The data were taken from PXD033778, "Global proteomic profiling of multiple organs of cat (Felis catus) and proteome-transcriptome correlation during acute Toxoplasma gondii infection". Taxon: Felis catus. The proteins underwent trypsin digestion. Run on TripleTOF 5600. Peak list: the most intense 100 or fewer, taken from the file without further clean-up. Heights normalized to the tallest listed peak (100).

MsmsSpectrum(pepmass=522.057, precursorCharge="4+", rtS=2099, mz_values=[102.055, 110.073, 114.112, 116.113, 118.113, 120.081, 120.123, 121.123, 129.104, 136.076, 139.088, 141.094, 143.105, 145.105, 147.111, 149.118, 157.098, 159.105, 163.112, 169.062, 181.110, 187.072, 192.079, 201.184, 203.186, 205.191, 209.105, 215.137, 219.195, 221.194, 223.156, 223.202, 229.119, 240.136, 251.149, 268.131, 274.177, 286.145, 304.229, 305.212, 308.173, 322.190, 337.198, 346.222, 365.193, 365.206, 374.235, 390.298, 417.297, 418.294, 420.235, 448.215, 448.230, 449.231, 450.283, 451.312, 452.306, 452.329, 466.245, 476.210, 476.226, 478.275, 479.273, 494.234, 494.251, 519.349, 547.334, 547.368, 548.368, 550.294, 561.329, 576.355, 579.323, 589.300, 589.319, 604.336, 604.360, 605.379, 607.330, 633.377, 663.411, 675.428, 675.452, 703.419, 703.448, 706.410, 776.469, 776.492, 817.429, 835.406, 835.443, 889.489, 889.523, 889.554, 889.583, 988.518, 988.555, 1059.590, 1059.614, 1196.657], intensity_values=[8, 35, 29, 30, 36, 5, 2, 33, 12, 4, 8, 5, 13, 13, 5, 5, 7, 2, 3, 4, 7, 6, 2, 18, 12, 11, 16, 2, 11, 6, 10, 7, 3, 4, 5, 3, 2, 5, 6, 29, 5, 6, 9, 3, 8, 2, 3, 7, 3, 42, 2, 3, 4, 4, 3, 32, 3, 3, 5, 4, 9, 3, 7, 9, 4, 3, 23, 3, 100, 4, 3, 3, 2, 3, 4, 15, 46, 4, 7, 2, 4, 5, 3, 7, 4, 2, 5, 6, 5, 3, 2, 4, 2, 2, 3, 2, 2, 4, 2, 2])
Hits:
- [+304.2054]-LEGVEGVAHIIDPK[+304.2054] 99%
Molecular formula: C80[13C]14H157N23[15N]2O27; Calculated monoisotopic mass: 2084.2091 Da; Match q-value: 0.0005; Protein: AAA+ ATPase domain-containing protein (DYNC1H1, A0ABI7XU61); Location: 2244-2257; Residues whose order the peaks leave open: E5-G6
Interpreted peaks:
- imm E, 102.055
- imm H, 110.073
- tag reporter, 114.112
- tag reporter, 116.113
- tag reporter, 118.113
- tag reporter, 120.123
- tag reporter, 121.123
- EG internal, 187.072
- HI-CO internal, 223.156
- VE internal, 229.119
- HI internal, 251.149
- tag ion, 305.212
- GVAH internal, 365.193
- a1, 390.298
- b1, 418.294
- y1, 451.312
- a2, 519.349
- b2, 547.334
- y2, 548.368
- a3, 576.355
- b3, 604.360
- y3, 663.411
- a4, 675.428
- b4, 703.419
- y4, 776.492
- b6, 889.489
- y5, 889.554
- b7, 988.555
- b8, 1059.590
- b9, 1196.657